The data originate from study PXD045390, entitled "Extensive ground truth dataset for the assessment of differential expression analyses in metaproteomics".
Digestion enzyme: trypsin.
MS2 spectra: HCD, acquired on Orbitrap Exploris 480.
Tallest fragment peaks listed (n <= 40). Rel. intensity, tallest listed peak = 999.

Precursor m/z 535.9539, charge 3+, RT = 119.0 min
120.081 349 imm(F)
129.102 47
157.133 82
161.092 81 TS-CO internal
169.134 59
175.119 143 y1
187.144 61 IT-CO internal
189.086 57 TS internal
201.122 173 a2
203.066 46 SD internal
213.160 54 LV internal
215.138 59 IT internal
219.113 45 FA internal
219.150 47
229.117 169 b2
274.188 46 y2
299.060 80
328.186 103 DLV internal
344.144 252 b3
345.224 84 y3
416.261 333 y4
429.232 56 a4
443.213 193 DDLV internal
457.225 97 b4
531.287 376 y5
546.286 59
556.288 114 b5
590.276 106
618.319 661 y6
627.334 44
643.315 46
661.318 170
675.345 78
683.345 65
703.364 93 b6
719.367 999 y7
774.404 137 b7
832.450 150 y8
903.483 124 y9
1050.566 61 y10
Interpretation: IDDLVFAITSDAAVR
Confidence: 99%
Close rivals: nothing close
Modified residues: none | Monoisotopic mass: 1604.8410 Da | Bonds covered: 13 of 14 | Stretches of unproven order: I1-D2